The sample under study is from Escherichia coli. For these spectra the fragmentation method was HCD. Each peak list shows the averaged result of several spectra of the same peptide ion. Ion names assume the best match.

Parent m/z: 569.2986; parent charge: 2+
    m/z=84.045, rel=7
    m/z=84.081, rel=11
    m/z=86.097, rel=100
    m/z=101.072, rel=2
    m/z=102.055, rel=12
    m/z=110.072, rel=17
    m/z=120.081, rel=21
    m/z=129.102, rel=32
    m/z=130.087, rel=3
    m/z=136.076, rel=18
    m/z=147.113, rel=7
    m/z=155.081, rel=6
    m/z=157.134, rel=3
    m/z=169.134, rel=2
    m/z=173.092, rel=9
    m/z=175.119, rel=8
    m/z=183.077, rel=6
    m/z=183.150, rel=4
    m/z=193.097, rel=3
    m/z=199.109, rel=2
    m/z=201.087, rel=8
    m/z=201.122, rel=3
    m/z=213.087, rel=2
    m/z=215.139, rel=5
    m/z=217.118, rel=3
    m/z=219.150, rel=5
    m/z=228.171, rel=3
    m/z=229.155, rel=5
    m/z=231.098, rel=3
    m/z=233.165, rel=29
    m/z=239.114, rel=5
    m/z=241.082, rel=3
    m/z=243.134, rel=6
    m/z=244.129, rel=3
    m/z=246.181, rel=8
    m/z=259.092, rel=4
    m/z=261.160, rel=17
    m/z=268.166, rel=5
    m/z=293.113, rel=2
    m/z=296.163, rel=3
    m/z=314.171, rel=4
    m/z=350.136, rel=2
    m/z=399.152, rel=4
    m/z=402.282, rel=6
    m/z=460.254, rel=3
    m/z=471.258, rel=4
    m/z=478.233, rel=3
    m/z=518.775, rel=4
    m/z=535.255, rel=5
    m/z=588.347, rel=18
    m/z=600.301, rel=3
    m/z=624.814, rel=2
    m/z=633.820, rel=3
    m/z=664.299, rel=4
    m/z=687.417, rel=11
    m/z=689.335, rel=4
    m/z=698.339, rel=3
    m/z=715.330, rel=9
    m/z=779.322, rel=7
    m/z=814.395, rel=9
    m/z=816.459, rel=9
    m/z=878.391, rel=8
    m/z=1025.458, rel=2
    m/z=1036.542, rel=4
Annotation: {"84.05": "immonium E-H2O", "84.08": "immonium K-NH3", "102.06": "immonium E", "129.10": "y1-H2O", "130.09": "y1-NH3", "136.08": "immonium Y", "147.11": "y1", "402.28": "y3", "518.78": "y9 2+", "588.35": "y5", "687.42": "y6", "816.46": "y7", "1036.54": "y9"}
Best candidate: TGYEVGEVRK - high
Calculated mass: 1136.5826 Da
Source protein: GDP-mannose pyrophosphatase (nudK, P37128)
Protein's organism: Escherichia coli
Residues whose order the peaks leave open: G2-Y3, G6-E7, V8-R9